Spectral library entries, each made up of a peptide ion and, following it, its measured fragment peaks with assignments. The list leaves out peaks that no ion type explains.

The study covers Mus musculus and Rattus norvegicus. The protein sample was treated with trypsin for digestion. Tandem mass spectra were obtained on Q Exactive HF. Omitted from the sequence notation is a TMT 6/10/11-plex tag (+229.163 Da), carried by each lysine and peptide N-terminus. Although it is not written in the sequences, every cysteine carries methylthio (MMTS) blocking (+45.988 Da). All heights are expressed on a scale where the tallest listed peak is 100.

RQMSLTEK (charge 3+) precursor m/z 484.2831
112.0865 17 immonium R-NH3
193.6382 40 b1²⁺
230.1688 100 tag ion
376.2732 65 y1
386.2700 20 b1
423.2410 14 b5²⁺
505.3152 40 y2
606.3629 79 y3
1065.5725 10 y7
Confidence: 90%

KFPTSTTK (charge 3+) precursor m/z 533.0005
120.0802 11 immonium F
230.1687 100 tag ion
294.2155 9 b1²⁺
367.7495 12 b2²⁺
376.2731 20 y1
459.3103 5 y2-H2O
466.7994 7 b4²⁺
477.3192 12 y2
526.9961 7 precursor-H2O³⁺
560.8406 3 b6²⁺
578.3696 8 y3
587.4263 7 b1
665.4012 3 y4
766.4500 5 y5
863.4979 13 y6
Confidence: 99%

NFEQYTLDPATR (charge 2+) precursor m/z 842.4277
120.0801 3 immonium F
136.0747 4 immonium Y
141.1013 7 PA-CO internal
158.0914 7 y1-NH3
169.0959 7 PA internal
175.1180 16 y1
230.1687 23 tag ion
259.1378 4 y2-NH3
270.1431 2 PAT internal
316.2163 6 a1
330.1749 2 y3-NH3
344.2112 18 b1
427.2289 3 y4-NH3
444.2537 100 y4
463.2840 3 a2
491.2791 5 b2
620.3205 10 b3
720.3854 3 a4
748.3776 8 b4
911.4341 3 b5
1240.5977 55 b8
Confidence: 99%